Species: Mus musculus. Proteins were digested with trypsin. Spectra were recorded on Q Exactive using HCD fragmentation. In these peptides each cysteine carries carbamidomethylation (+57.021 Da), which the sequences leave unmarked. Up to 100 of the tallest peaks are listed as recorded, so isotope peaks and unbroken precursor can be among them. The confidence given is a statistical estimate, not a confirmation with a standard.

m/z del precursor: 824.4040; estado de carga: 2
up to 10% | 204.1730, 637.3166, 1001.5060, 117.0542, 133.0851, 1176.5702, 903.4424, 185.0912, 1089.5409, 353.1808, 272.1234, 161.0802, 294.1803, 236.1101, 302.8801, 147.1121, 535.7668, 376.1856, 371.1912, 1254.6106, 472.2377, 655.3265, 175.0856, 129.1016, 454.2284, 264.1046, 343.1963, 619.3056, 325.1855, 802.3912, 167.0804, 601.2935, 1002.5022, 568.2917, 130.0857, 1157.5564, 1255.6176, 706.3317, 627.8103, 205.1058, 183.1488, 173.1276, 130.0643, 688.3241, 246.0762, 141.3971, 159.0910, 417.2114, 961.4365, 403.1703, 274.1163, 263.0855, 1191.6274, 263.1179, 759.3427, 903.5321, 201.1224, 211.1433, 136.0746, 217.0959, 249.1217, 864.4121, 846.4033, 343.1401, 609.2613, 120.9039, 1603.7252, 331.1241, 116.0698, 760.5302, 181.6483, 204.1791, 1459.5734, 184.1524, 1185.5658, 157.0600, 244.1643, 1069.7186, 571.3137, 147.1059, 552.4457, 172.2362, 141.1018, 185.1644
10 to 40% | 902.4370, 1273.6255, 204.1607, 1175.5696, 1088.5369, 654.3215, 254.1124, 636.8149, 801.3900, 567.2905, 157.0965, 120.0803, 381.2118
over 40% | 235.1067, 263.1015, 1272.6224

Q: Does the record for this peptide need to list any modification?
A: No.

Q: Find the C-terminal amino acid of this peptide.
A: K, lysine.

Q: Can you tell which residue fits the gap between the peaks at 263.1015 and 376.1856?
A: The separation is 113.0841, consistent with leucine or isoleucine (L/I) at residue mass 113.0841.

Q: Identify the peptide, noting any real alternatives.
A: DFLPSSVTFSWSFK (0.99)

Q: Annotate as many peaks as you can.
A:
147.1121 → y1
294.1803 → y2
381.2118 → y3
567.2905 → y4
654.3215 → y5
801.3900 → y6
902.4370 → y7
1001.5060 → y8
1088.5369 → y9
1175.5696 → y10
1272.6224 → y11
636.8149 → y11²⁺
263.1015 → b2
376.1856 → b3
129.1016 → y1-H2O
130.0857 → y1-NH3
535.7668 → y9-H2O²⁺
1157.5564 → y10-H2O
1254.6106 → y11-H2O
627.8103 → y11-H2O²⁺
235.1067 → a2
157.0965 → int. PS-CO
167.0804 → int. PS-H2O
173.1276 → int. VT-CO
183.1488 → int. LP-CO
185.0912 → int. PS
201.1224 → int. VT
211.1433 → int. LP
249.1217 → int. TF
254.1124 → int. PSS-H2O
272.1234 → int. PSS
274.1163 → int. SW
371.1912 → int. PSSV
472.2377 → int. PSSVT
619.3056 → int. PSSVTF
120.0803 → imm. F
159.0910 → imm. W
236.1101 → a2 13C
264.1046 → b2 13C
568.2917 → y4 13C
637.3166 → y11²⁺ 13C
655.3265 → y5 13C
802.3912 → y6 13C
903.4424 → y7 13C
1002.5022 → y8 13C
1089.5409 → y9 13C
1176.5702 → y10 13C
1255.6176 → y11-H2O 13C
1273.6255 → y11 13C

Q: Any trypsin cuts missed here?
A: Zero missed sites.